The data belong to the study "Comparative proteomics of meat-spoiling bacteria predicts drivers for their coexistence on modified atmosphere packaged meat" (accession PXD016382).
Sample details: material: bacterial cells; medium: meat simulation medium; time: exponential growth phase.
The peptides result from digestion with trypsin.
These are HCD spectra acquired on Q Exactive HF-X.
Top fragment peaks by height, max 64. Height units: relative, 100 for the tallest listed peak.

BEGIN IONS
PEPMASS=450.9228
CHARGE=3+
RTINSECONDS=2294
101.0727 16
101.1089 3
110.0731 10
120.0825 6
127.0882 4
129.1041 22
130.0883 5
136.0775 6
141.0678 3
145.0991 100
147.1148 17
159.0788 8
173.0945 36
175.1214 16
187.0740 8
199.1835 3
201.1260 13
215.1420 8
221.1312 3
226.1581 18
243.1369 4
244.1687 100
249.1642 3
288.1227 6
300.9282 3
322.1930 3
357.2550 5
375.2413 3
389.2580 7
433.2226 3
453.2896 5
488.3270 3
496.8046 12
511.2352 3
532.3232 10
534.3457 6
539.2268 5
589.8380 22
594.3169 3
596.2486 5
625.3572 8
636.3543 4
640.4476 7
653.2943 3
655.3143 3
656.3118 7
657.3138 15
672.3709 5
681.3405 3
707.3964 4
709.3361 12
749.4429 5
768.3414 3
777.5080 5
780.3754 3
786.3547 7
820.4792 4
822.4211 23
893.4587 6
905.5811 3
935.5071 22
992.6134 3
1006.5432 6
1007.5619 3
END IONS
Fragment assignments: 147.1148 = y1 | 244.1687 = y2 | 357.2550 = y3 | 640.4476 = y6 | 777.5080 = y7 | 389.2580 = y7^2 | 453.2896 = y9^2 | 496.8046 = y10^2 | 532.3232 = y11^2 | 589.8380 = y12^2 | 625.3572 = y13^2 | 173.0945 = b2 | 288.1227 = b3 | 768.3414 = b9 | 129.1041 = y1-H2O | 130.0883 = y1-NH3 | 226.1581 = y2-H2O | 145.0991 = a2 | 141.0678 = int AS-H2O | 159.0788 = int AS | 187.0740 = int AD | 101.1089 = Imm-K | 110.0731 = Imm-H
Best candidate: TADASGAHGIIIPK - 99%
Elemental formula: C59H99N17O19
Calculated mass: 1349.7303 Da
Mass error: +12.0 ppm
Explained intensity: 62%
Cleavages seen: 11 of 13
Precursor neutral mass: 1349.747 Da
Stretches of unproven order: G6-A7